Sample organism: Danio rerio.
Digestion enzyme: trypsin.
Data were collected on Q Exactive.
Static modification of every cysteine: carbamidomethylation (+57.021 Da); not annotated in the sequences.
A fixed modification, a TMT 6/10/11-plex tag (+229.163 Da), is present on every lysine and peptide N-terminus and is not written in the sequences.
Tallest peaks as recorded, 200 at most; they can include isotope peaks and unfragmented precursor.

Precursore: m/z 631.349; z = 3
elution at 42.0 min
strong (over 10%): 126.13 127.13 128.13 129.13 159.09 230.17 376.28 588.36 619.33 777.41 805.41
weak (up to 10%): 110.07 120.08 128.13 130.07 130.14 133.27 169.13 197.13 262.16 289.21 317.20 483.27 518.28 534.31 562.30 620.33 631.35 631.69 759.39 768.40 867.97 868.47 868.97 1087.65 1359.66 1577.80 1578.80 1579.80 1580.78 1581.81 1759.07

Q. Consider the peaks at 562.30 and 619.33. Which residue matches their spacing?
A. gap=57.03; residue=glycine (G); residue mass=57.02

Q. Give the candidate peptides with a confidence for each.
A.
* SSGTGWPVFRPDK, very high, 99%

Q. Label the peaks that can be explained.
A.
ion	m/z
reporter ion	129.13
reporter ion	127.13
reporter ion	128.13
reporter ion	126.13
whole tag	230.17
b5	619.33
imm. W	159.09
b6	805.41
y1	376.28
y3	588.36
a6	777.41
imm. F	120.08
precursor 3+ iso1	631.69
precursor 3+	631.35
y7	1087.65
internal PV-CO	169.13
reporter ion	128.13
b4	562.30
a1	289.21
a4	534.31
b5 iso1	620.33
b1	317.20
reporter ion	130.14
internal PV	197.13

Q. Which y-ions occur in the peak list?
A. y1, y3 and y7.